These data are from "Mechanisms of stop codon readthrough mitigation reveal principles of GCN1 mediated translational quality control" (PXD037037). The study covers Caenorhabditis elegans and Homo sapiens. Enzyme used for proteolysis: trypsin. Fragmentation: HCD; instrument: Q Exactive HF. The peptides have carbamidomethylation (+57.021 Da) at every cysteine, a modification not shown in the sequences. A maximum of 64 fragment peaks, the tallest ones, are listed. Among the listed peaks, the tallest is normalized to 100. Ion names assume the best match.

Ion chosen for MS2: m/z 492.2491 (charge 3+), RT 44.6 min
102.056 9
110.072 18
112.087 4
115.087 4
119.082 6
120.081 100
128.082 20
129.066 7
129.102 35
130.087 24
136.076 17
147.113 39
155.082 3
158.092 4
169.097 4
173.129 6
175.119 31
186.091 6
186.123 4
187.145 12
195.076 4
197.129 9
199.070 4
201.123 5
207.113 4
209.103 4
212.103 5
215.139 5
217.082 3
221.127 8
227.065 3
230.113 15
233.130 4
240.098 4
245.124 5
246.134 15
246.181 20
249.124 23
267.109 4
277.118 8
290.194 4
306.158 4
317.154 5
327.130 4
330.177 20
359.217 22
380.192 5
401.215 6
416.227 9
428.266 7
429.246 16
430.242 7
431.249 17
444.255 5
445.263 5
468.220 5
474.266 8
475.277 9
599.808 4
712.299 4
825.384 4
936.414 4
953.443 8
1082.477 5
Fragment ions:
  147.113 y1
  246.181 y2
  599.808 y10²⁺
  277.118 b2
  129.102 y1-H2O
  130.087 y1-NH3
  249.124 a2
  327.130 internal PND
  102.056 immonium E
  112.087 immonium R-NH3
  120.081 immonium F
Assignment: FEQLDRNPNDVK, probable
PTMs: none
Calculated monoisotopic mass: 1473.7212 Da
Mass error: +2.9 ppm
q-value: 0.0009
Protein: Spectrin beta chain (sma-1, G5EFW3)
Neutral mass: 1473.725 Da
Order taken from the database: F1-E2, Q3-D10